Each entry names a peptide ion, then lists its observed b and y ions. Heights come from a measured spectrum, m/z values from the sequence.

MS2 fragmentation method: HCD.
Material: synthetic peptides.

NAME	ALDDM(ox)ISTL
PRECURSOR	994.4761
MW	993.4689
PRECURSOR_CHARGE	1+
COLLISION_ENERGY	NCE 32
185.128|13 = b2,300.155|6 = b3,320.182|2 = y3,415.182|35 = b4
562.218|100 = b5,580.301|2 = y5,675.302|20 = b6,762.334|6 = b7
863.382|2 = b8

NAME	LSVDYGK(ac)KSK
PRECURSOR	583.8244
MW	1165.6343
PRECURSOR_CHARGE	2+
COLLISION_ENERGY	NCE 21
147.113|12 = y1,201.123|27 = b2,234.145|15 = y2,362.240|5 = y3
415.219|40 = b4,434.232|5 = y7²⁺,483.766|100 = y8²⁺,527.282|78 = y9²⁺
532.345|4 = y4,578.282|4 = b5,589.367|31 = y5,752.430|50 = y6
867.457|65 = y7,966.525|34 = y8,1020.536|13 = b9,1053.557|11 = y9

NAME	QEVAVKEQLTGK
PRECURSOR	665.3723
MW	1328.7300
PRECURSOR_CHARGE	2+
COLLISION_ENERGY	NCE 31
147.113|37 = y1,204.134|53 = y2,258.108|100 = b2,305.182|68 = y3
357.177|47 = b3,418.266|16 = y4,428.214|42 = b4,546.325|11 = y5
675.367|32 = y6,803.462|68 = y7,902.531|32 = y8,973.568|47 = y9
1072.636|11 = y10

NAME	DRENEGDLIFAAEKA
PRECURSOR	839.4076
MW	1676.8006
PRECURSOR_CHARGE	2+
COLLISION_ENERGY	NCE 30
218.150|100 = y2,347.193|37 = y3,401.178|5 = b3,408.660|5 = b7²⁺
418.230|39 = y4,465.202|17 = b8²⁺,489.267|32 = y5,515.221|3 = b4
521.744|39 = b9²⁺,595.278|37 = b10²⁺,630.796|26 = b11²⁺,636.335|34 = y6
644.263|12 = b5,666.315|7 = b12²⁺,701.285|4 = b6,749.419|6 = y7
781.894|28 = y14²⁺,794.884|3 = b14²⁺,816.312|66 = b7,862.503|12 = y8
929.396|64 = b8,1034.552|5 = y10,1042.480|98 = b9,1189.548|43 = b10
1260.585|46 = b11,1277.637|3 = y12,1331.623|54 = b12,1406.680|2 = y13
1460.665|85 = b13

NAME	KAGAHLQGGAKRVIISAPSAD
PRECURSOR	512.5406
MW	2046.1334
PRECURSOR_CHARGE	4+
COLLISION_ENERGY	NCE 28
134.045|58 = y1,200.139|3 = b2,205.082|33 = y2,292.114|3 = y3
353.703|3 = b7²⁺,389.167|17 = y4,446.243|2 = b10²⁺,463.281|3 = b14³⁺
465.257|5 = b5,500.976|3 = b15³⁺,529.986|8 = b16³⁺,553.665|100 = b17³⁺
578.341|2 = b6,578.838|2 = y11²⁺,586.016|30 = b18³⁺,615.027|57 = b19³⁺
637.876|3 = b13²⁺,638.706|7 = b20³⁺,694.418|2 = b14²⁺,750.960|3 = b15²⁺
794.476|7 = b16²⁺,829.994|33 = b17²⁺,922.037|3 = b19²⁺

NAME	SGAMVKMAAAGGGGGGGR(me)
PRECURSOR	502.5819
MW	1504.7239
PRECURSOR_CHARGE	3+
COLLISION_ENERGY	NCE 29
145.061|14 = b2,180.603|4 = y4²⁺,189.135|4 = y1,209.114|16 = y5²⁺
216.098|23 = b3,237.625|17 = y6²⁺,246.156|4 = y2,266.135|13 = y7²⁺
294.646|9 = y8²⁺,303.178|16 = y3,330.165|6 = y9²⁺,347.138|18 = b4
360.199|44 = y4,388.693|2 = b8²⁺,417.220|58 = y5,424.212|4 = b9²⁺
446.207|17 = b5,459.730|2 = b10²⁺,474.242|58 = y6,488.241|1 = b11²⁺
530.769|14 = y13²⁺,531.263|63 = y7,574.302|3 = b6,580.304|9 = y14²⁺
588.285|100 = y8,645.824|7 = y15²⁺,659.322|25 = y9,681.342|6 = y16²⁺
705.342|8 = b7,709.853|3 = y17²⁺,730.359|10 = y10,776.379|19 = b8
801.396|8 = y11,847.416|40 = b9,918.454|12 = b10,932.437|7 = y12
975.475|5 = b11,1032.496|1 = b12

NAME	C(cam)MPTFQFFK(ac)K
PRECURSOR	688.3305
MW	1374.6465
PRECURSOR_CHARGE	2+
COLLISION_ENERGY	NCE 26
147.113|5 = y1,292.078|21 = b2,317.218|2 = y2,464.287|2 = y3
542.795|75 = y8²⁺,611.355|7 = y4,739.414|6 = y5,886.482|8 = y6
987.530|8 = y7,1084.583|100 = y8,1215.623|1 = y9

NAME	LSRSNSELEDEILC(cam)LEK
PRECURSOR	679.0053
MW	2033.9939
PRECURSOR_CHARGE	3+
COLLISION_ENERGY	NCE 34
147.113|13 = y1,201.123|2 = b2,276.155|13 = y2,323.169|2 = b6²⁺
331.681|1 = y5²⁺,357.224|3 = b3,387.691|6 = b7²⁺,389.239|17 = y3
444.233|4 = b8²⁺,508.754|2 = b9²⁺,549.270|47 = y4,558.299|10 = b5
566.267|5 = b10²⁺,630.789|3 = b11²⁺,645.331|15 = b6,662.354|55 = y5
687.331|2 = b12²⁺,739.358|1 = y12²⁺,774.374|100 = b7,887.458|30 = b8
904.481|15 = y7,961.462|1 = y16²⁺,1016.501|12 = b9,1019.508|27 = y8
1131.528|15 = b10,1148.550|14 = y9,1260.570|16 = b11,1373.654|2 = b12

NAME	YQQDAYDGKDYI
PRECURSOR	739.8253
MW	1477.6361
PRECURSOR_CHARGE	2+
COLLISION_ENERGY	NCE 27
132.102|9 = y1,292.129|100 = b2,295.165|16 = y2,410.192|1 = y3
420.188|16 = b3,535.215|12 = b4,538.287|5 = y4,592.746|18 = b10²⁺
594.264|8 = y10²⁺,595.309|28 = y5,606.252|12 = b5,658.294|7 = y11²⁺
674.278|9 = b11²⁺,710.336|31 = y6,769.315|7 = b6,873.399|32 = y7
884.342|7 = b7,944.436|28 = y8,1059.463|44 = y9,1069.458|3 = b9
1184.485|20 = b10,1187.521|68 = y10,1315.580|2 = y11,1347.549|8 = b11

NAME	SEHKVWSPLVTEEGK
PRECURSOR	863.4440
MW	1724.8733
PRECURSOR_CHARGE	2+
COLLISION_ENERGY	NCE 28
204.134|19 = y2,333.177|11 = y3,354.141|45 = b3,462.219|9 = y4
482.236|68 = b4,563.267|45 = y5,581.304|89 = b5,582.314|11 = b10²⁺
662.336|8 = y6,686.877|8 = y12²⁺,697.359|4 = b12²⁺,755.407|82 = y13²⁺
761.880|10 = b13²⁺,767.383|26 = b6,854.416|44 = b7,872.472|48 = y8
959.504|50 = y9,1064.552|4 = b9,1145.584|100 = y10,1163.621|16 = b10
1244.652|73 = y11,1372.747|25 = y12,1393.711|8 = b12,1522.754|15 = b13

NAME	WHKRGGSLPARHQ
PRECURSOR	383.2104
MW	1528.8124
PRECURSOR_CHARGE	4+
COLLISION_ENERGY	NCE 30
147.076|14 = y1,284.135|10 = y2,304.667|69 = y5²⁺,308.167|2 = y9³⁺
324.146|23 = b2,360.200|7 = y10³⁺,361.209|3 = y6²⁺,402.899|19 = y11³⁺
405.212|9 = b7²⁺,416.235|12 = b11³⁺,440.236|14 = y3,448.585|100 = y12³⁺
452.240|4 = b3,461.754|15 = b8²⁺,461.922|21 = b12³⁺,511.274|33 = y4
539.797|6 = y10²⁺,545.799|2 = b10²⁺,603.844|18 = y11²⁺,608.326|94 = y5
623.849|15 = b11²⁺,721.410|2 = y6,922.485|1 = y9

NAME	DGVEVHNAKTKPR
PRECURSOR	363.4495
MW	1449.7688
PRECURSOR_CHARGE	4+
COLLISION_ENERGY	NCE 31
173.056|9 = b2,175.119|21 = y1,251.161|11 = y4²⁺,272.172|46 = y2
315.208|5 = y5²⁺,317.854|48 = y8³⁺,350.727|9 = y6²⁺,350.877|36 = y9³⁺
393.891|20 = y10³⁺,400.267|16 = y3,407.748|41 = y7²⁺,426.914|12 = y11³⁺
445.921|5 = y12³⁺,476.278|100 = y8²⁺,501.314|43 = y4,525.812|38 = y9²⁺
590.333|45 = y10²⁺,629.409|12 = y5,700.446|12 = y6,814.489|21 = y7
951.548|4 = y8